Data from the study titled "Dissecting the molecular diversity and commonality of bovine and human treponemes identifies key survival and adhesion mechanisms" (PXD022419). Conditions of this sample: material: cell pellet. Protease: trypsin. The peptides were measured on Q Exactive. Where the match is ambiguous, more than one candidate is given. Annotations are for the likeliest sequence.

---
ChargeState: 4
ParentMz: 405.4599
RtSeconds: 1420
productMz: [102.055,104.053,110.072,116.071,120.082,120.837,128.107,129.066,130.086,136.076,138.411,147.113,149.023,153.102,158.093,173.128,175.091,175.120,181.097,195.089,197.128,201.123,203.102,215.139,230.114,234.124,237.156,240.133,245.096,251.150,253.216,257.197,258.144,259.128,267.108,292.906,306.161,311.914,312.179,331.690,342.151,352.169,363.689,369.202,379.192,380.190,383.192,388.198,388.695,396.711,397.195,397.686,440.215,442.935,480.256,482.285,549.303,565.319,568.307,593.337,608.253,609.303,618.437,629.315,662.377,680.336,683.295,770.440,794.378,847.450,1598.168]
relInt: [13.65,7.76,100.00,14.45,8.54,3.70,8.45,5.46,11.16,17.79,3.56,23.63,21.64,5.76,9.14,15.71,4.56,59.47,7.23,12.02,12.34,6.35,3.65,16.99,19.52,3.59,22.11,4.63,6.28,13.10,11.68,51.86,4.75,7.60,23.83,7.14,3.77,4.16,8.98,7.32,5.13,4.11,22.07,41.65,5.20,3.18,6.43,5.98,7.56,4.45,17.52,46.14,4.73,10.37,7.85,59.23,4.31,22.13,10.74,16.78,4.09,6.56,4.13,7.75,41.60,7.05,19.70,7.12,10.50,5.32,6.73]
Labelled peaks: imm. E 102.06, imm. M 104.05, imm. H 110.07, y1-NH3 158.09, a2 173.13, y1 175.12, b2 201.12, y2 312.18, y6-CH4SO^2 331.69, y3-NH3 352.17, y6^2 363.69, y3 369.20, int. TQLH 480.26, y4 482.29, y5-CH4SO 565.32, y5 629.32, y6-CH4SO 662.38, y8-CH4SO 847.45
Rank 1: VTQLHEANPM(ox)LGHR (99%)
Mods: oxidation on M10
Chemical formula: C68H111N23O21S
Mass error: +3.7 ppm
Share of listed intensity explained: 43%
Cleavages seen: 7 of 13
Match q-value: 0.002
Observed mass: 1617.810 Da
Order not fixed by the main ion series: V1-T2, Q3-N8